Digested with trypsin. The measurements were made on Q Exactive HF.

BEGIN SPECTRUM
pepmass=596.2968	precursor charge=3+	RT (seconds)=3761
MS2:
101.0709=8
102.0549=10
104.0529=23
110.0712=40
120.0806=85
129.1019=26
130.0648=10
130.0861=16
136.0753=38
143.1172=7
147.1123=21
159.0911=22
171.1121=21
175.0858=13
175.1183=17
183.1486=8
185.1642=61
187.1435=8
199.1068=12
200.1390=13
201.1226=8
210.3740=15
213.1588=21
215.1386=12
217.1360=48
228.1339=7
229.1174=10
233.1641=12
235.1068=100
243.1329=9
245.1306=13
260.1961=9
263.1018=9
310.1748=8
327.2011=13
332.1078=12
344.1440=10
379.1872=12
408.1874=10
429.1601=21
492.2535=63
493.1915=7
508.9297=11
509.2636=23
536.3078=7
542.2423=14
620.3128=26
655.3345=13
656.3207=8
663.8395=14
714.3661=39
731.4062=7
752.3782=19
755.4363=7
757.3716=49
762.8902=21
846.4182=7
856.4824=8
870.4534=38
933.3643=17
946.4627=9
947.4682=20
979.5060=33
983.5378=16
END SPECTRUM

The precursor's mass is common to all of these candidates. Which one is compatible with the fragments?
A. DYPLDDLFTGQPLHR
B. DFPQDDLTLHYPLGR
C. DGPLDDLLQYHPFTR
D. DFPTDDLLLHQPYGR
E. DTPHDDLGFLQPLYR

DFPTDDLLLHQPYGR, candidate D.

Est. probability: 99%
Fragment ions: 101.0709 immonium Q; 110.0712 immonium H; 120.0806 immonium F; 136.0753 immonium Y; 171.1121 internal PT-CO; 175.1183 y1; 199.1068 internal PT; 201.1226 internal DL-CO; 229.1174 internal DL; 235.1068 a2; 263.1018 b2; 332.1078 internal TDD; 344.1440 internal DDL; 379.1872 y6²⁺; 429.1601 internal PTDD; 492.2535 y4; 508.9297 y13³⁺; 542.2423 internal PTDDL; 620.3128 y5; 663.8395 y11²⁺; 714.3661 y12²⁺; 757.3716 y6; 762.8902 y13²⁺; 870.4534 y7; 983.5378 y8